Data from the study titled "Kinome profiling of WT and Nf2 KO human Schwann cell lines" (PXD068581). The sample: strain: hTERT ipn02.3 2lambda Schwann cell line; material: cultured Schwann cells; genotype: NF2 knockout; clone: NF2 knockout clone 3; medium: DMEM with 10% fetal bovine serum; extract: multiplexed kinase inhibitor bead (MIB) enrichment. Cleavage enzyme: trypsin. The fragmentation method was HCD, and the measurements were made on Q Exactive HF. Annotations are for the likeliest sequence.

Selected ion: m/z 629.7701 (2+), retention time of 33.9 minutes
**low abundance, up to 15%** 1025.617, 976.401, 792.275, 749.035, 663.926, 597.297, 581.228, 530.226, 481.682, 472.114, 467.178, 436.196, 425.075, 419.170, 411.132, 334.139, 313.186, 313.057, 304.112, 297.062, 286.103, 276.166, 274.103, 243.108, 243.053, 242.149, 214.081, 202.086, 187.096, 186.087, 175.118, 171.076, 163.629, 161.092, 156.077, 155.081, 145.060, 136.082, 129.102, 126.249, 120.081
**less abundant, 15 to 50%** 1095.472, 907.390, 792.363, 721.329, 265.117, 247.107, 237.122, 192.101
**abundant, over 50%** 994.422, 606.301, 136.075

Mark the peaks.
imm Y 136.075
y1 175.118
a2 237.122
b2-H2O 247.107
b2 265.117
int SDA 274.103
y2 276.166
int TSD-H2O 286.103
int TSD 304.112
b3-H2O 334.139
y3-NH3 419.170
y3 436.196
b4 467.178
y5 606.301
y6 721.329
y7 792.363
y8 907.390
y9 994.422
y10 1095.472

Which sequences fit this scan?
YTSDADGLC[Carbamidomethyl]TR (99%)

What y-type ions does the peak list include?
y1, y2, y3, y5, y6, y7, y8, y9 and y10.

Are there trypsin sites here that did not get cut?
The peptide contains none.

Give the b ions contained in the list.
b2 and b4.